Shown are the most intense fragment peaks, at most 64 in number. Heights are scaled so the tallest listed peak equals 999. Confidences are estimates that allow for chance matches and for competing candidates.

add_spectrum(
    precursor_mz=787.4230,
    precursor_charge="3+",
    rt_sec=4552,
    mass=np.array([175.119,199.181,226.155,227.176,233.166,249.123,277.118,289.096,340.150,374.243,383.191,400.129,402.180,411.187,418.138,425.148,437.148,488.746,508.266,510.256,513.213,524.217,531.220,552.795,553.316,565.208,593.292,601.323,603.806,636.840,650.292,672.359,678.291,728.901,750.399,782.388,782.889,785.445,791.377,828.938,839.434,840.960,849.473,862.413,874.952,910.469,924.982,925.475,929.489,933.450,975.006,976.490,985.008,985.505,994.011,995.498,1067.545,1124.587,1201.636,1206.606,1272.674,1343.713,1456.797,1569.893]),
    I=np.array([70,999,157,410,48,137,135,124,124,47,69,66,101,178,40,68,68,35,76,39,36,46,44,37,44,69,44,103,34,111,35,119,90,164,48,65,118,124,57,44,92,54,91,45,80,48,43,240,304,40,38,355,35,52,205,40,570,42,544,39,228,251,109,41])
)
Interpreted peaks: y1 +R 175.119, y3 +WF 508.266, y5 +IE 750.399, y7 +PE 976.490, y7^2 488.746, y8^2 +K 552.795, y9 +P 1201.636, y9^2 601.323, y10 +A 1272.674, y10^2 636.840, y11 +A 1343.713, y11^2 672.359, y12 +L 1456.797, y12^2 728.901, y13 +L 1569.893, y13^2 785.445, y14^2 +Q 849.473, y15^2 +C[+57.0215] 929.489, y16^2 +E 994.011, y17^2 +F 1067.545, b2 +LI 227.176, b3 +F 374.243, b6 +EC[+57.0215]Q 791.377, y6-17 862.413, y14-17^2 840.960, y16-18^2 985.008, y16-17^2 985.505, a2 199.181, PK internal 226.155, FE-28 internal 249.123, FE internal 277.118, C[+57.0215]Q internal 289.096, EC[+57.0215]Q-18 internal 400.129, C[+57.0215]QL internal 402.180, EC[+57.0215]Q internal 418.138, FEC[+57.0215] internal 437.148, EC[+57.0215]QL internal 531.220, FEC[+57.0215]Q internal 565.208
Shortlist:
1. LIFEC[+57.0215]QLLAAPKPEIEWFR: almost certain, 99%
PTMs: carbamidomethylation on C5; Calculated monoisotopic mass: 2359.2399 Da; Precursor mass error: +3.1 ppm; Intensity explained: 78%; Cleavages seen: 14 of 18; Precursor neutral mass: 2359.247 Da

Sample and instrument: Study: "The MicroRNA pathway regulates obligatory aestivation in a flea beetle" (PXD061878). Source organism: Psylliodes chrysocephalus. enzyme=trypsin. Fragmentation: HCD; instrument: Q Exactive.